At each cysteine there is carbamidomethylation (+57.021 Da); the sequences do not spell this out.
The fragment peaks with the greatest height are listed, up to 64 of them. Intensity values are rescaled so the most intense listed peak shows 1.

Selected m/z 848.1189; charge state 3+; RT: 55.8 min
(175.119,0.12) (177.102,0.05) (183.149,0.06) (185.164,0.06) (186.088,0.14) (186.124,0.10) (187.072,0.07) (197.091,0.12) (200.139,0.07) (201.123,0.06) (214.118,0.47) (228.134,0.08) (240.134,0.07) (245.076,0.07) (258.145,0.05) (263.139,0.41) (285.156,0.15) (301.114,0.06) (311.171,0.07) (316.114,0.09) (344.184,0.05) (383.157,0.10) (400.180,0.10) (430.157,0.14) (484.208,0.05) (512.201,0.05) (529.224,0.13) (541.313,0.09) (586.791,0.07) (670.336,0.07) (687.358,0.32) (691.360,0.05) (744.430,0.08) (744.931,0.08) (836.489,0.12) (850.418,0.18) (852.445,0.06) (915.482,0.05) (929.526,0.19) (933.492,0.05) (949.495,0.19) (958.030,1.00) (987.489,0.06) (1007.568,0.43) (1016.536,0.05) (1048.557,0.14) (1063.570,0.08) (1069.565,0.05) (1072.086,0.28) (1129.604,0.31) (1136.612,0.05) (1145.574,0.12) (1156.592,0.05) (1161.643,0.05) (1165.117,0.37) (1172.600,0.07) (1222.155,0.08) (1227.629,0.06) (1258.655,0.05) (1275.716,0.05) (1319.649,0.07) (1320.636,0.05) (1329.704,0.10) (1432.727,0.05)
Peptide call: VNADEVGGEALGRLLVVYPWTQR
How sure: 99%
Alternatives: none close
Modified residues: none
Formula: C114H180N32O34
Mass error: +0.4 ppm
Share of listed intensity explained: 79%
Bond coverage: 15 of 22
Residues whose order the peaks leave open: G8-E9, A10-L11, G12-L14, P19-Q22
What each peak is: 175.12 -> y1; 186.09 -> int(NA); 186.12 -> a2; 187.07 -> int(AD); 197.09 -> b2-NH3; 214.12 -> b2; 245.08 -> int(DE); 263.14 -> int(VY); 285.16 -> b3; 301.11 -> int(NAD); 316.11 -> int(ADE); 344.18 -> y5²⁺; 383.16 -> b4-NH3; 400.18 -> b4; 430.16 -> int(NADE); 512.20 -> b5-NH3; 529.22 -> b5; 670.34 -> y5-NH3; 687.36 -> y5; 691.36 -> b14²⁺; 744.43 -> y12²⁺; 744.93 -> y12²⁺ iso1; 836.49 -> y14²⁺; 850.42 -> y6; 929.53 -> y16²⁺; 949.50 -> y7; 958.03 -> y17²⁺; 1007.57 -> y18²⁺; 1048.56 -> y8; 1063.57 -> y19-NH3²⁺; 1072.09 -> y19²⁺; 1129.60 -> y20²⁺; 1156.59 -> y21-NH3²⁺; 1161.64 -> y9; 1165.12 -> y21²⁺; 1222.16 -> y22²⁺

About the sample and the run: The sample: material: liver. Protease for the digest: trypsin. Frag. method: HCD.